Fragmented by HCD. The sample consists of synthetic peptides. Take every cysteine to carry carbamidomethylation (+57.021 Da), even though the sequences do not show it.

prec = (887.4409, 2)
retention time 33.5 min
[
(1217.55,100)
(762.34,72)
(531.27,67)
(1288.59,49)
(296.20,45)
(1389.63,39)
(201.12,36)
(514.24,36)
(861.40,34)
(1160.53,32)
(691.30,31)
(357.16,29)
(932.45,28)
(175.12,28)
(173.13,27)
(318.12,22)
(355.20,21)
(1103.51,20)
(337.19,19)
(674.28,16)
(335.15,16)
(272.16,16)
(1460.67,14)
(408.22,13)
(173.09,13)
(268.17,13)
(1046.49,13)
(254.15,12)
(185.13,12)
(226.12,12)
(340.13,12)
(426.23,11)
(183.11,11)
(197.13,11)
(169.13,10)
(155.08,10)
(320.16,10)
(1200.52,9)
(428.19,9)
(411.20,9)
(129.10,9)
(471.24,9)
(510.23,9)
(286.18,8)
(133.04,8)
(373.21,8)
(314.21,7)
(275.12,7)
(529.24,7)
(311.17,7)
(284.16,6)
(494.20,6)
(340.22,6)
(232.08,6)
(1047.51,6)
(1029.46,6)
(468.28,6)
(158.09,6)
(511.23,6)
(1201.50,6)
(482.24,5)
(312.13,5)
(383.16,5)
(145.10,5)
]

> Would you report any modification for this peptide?
Modifications to report: none.

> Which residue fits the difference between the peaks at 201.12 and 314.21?
The two peaks differ by 113.09; this matches leucine or isoleucine (L/I), residue mass 113.08.

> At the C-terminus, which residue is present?
R, that is, arginine.

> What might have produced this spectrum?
{"LSLATAGGGNAVACPVCR": "99%"}

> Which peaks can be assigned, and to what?
175.12 is y1, 335.15 is y2, 531.27 is y4, 691.30 is y5, 762.34 is y6, 861.40 is y7, 932.45 is y8, 1046.49 is y9, 1103.51 is y10, 1160.53 is y11, 1217.55 is y12, 1288.59 is y13, 1389.63 is y14, 1460.67 is y15, 201.12 is b2, 314.21 is b3, 158.09 is y1-17, 318.12 is y2-17, 514.24 is y4-17, 674.28 is y5-17, 1029.46 is y9-17, 1200.52 is y12-17, 183.11 is b2-18, 296.20 is b3-18, 468.28 is b5-18, 173.13 is a2, 145.10 is int(AT-28), 155.08 is int(AT-18), 169.13 is int(PV-28), 173.09 is int(AT), 185.13 is int(LA), 197.13 is int(PV), 232.08 is int(AC), 254.15 is int(SLA-18), 268.17 is int(LAT-18), 272.16 is int(SLA), 286.18 is int(LAT), 357.16 is int(CPV), 373.21 is int(SLAT), 428.19 is int(VACP), 133.04 is imm C(cam)

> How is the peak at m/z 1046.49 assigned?
The identity of the m/z 1046.49 peak is y9: the last 9 residues (NAVACPVCR), charge 1+.